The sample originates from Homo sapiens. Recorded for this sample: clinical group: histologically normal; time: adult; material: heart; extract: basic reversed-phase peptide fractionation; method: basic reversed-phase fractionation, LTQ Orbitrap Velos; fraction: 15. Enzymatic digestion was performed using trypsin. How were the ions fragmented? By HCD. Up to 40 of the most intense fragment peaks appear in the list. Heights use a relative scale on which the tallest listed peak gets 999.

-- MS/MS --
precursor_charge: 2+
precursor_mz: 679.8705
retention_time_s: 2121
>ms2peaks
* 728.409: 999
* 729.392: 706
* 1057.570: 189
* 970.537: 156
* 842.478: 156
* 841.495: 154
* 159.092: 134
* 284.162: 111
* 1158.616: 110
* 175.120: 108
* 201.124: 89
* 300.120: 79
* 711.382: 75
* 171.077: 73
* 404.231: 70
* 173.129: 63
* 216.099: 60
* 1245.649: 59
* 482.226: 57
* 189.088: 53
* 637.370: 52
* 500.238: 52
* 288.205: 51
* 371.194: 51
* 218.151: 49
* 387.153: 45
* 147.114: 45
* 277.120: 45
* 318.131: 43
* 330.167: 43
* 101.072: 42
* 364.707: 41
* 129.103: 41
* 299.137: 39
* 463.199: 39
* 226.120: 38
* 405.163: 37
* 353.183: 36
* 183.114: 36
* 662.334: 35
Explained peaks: 101.072 imm(Q); 171.077 int ST-H2O; 173.129 a2; 175.120 y1; 183.114 b2-H2O; 189.088 int ST; 201.124 b2; 216.099 int QS; 226.120 int PQ; 284.162 b3-H2O; 288.205 y2; 300.120 int TSQ(deam)-H2O; 318.131 int TSQ(deam); 330.167 int SQ(deam)I; 364.707 y6++; 371.194 b4-H2O; 405.163 int STSQ(deam); 500.238 b5-H2O; 711.382 y6-NH3; 728.409 y6; 841.495 y7; 970.537 y8; 1057.570 y9; 1158.616 y10; 1245.649 y11
Proposed sequence: LSTSQ(deam)IPQSQIR, 95%
Modifications: deamidation on Q5 | Chemical formula: C57H99N17O21 | Precursor error: +4.6 ppm | Explained intensity: 64% | Order not shown by the fragments: P7-Q10